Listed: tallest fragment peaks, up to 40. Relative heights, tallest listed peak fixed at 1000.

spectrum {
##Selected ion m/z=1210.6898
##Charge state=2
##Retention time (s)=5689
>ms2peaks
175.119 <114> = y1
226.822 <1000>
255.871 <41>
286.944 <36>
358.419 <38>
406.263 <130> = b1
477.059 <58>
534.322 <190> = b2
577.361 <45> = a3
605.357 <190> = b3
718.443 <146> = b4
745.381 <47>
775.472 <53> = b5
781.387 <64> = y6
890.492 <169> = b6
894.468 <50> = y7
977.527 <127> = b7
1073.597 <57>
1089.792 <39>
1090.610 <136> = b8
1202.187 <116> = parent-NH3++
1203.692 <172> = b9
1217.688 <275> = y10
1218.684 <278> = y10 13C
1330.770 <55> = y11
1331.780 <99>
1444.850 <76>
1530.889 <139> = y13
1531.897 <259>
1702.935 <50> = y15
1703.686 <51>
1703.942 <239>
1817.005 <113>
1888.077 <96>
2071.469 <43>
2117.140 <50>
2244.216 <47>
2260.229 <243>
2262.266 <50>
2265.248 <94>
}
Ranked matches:
* [TMTpro]-TQALGDSIIPIIITVYQDR, probability 0.99
Modified residues: a TMTpro tag on the N-terminus
Elemental formula: C103[13C]7H183N25[15N]2O33
Matched intensity: 47%
Cleavages seen: 12 of 18
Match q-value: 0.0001
Protein match: Large ribosomal subunit protein uL11 (rplK, P62432)
Order taken from the database: P10-I12, T14-D18

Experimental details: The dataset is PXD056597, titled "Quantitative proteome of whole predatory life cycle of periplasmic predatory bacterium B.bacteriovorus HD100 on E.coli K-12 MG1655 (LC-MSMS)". Sample organism: Bdellovibrio bacteriovorus HD100. The sample: strain: HD100 and K-12 MG1655; material: cell pellet; genotype: wild type; medium: Ca/HEPES buffer. Digestion enzyme: trypsin. Acquisition was done on Orbitrap Fusion Lumos.